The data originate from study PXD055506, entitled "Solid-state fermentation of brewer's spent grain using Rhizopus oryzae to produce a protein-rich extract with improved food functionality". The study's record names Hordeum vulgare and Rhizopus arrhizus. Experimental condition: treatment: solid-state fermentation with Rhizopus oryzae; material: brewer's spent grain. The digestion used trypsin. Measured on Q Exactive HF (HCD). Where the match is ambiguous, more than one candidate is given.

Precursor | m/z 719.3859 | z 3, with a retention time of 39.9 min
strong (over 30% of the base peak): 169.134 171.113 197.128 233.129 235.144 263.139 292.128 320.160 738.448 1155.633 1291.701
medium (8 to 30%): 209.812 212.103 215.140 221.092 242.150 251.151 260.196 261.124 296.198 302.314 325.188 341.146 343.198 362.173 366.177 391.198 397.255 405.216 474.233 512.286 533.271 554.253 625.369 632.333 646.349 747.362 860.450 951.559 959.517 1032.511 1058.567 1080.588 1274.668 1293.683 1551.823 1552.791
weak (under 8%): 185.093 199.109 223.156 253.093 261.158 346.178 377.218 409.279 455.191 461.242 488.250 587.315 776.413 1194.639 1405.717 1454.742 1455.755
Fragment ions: a2 = 235.144, y11 = 1291.701, b3 = 320.160, b2 = 263.139, YGA internal = 292.128, y6 = 738.448, y13 = 1551.823, y3 = 397.255, y4 = 512.286, GAL internal = 242.150, y5 = 625.369, GALT internal = 343.198, PNE internal = 341.146, b4 = 391.198, y11++ = 646.349, y11-NH3 = 1274.668, y9 = 1080.588, y8 = 951.559, YGAL internal = 405.216, IDH internal = 366.177, PNENV internal = 554.253, TPY internal = 362.173, y2 = 260.196, PNEN internal = 455.191, b6-H2O = 587.315, y13++ = 776.413, y12 M+1 = 1455.755, y10 = 1194.639, y12 = 1454.742
First choice: VYGALTPYPNENVLIDHIK
Estimated probability: 0.99
Mods: none
Molecular formula: C100H154N24O29
Theoretical neutral mass: 2155.1314 Da
Error: +2.1 ppm
Bonds covered: 14 of 18